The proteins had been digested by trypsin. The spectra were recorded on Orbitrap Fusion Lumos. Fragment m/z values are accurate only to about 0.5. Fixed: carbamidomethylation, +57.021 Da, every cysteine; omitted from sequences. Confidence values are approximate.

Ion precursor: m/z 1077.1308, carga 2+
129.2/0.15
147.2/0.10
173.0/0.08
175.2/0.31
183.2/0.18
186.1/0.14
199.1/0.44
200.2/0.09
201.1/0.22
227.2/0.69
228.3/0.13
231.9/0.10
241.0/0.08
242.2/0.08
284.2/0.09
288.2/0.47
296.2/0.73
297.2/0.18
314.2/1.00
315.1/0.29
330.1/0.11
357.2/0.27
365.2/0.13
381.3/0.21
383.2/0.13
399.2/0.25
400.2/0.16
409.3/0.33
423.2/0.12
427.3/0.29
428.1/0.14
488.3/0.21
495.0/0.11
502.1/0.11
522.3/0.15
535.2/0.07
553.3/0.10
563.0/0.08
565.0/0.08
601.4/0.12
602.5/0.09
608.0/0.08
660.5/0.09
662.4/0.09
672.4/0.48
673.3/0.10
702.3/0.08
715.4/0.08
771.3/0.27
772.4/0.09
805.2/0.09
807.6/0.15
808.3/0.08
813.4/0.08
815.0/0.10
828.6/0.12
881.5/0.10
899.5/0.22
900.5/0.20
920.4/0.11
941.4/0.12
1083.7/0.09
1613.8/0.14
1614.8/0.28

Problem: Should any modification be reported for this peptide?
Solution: No modification to report.

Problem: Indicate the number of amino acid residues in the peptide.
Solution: 20 residues long.

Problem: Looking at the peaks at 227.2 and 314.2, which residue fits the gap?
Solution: A residue mass of 87.0, that of serine (S), matches the observed gap of 87.0.

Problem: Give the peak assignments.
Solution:
175.2 → y1
288.2 → y2
488.3 → y4
601.4 → y5
672.4 → y6
899.5 → y8
1083.7 → y10
1613.8 → y15
807.6 → y15^2
920.4 → y17^2
227.2 → b2
314.2 → b3
427.3 → b4
941.4 → b9
881.5 → y8-H2O
662.4 → y12-H2O^2
296.2 → b3-H2O
409.3 → b4-H2O
522.3 → b5-H2O
199.1 → a2
399.2 → y3-H2O or a4
673.3 → y6 M+1

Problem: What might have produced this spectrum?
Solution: IISLLSGKEEAIQVAIAELR - near certain, 99%

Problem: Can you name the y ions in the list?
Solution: y1, y2, y4, y5, y6, y8, y10, y15 and y17.